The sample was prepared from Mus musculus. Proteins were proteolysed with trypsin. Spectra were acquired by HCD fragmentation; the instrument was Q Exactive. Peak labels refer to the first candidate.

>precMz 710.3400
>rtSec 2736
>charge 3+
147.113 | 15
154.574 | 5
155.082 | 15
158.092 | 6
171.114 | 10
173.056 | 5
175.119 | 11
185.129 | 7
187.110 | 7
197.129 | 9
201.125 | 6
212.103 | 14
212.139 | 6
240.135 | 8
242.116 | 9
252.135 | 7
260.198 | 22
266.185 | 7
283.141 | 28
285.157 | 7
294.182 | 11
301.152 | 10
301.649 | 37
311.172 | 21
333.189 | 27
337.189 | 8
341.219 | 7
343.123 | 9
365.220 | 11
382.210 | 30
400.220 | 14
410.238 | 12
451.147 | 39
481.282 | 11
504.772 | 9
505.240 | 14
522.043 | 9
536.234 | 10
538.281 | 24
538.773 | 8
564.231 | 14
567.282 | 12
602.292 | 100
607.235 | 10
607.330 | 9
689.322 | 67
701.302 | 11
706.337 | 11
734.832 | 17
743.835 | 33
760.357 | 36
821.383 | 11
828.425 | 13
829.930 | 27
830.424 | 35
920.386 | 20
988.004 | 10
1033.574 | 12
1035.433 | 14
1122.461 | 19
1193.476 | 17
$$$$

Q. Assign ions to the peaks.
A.
175.119 → y1
333.189 → y3
505.240 → y5
602.292 → y6
301.649 → y6^2+
689.322 → y7
760.357 → y8
920.386 → y9
1035.433 → y10
1122.461 → y11
1193.476 → y12
743.835 → y15^2+
301.152 → b4
400.220 → b5
158.092 → y1-17
734.832 → y15-18^2+
283.141 → b4-18
382.210 → b5-18
481.282 → b6-18
155.082 → int. GP
171.114 → int. VA
173.056 → int. GD
187.110 → int. SV
197.129 → int. PV
242.116 → int. SGP
252.135 → int. GPP
294.182 → int. PPV
365.220 → int. PPVA
567.282 → int. PPVASD

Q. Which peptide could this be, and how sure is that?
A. AAASVVSGPPVASDC[Carbamidomethyl]ASPGDSAR
Estimated confidence: very high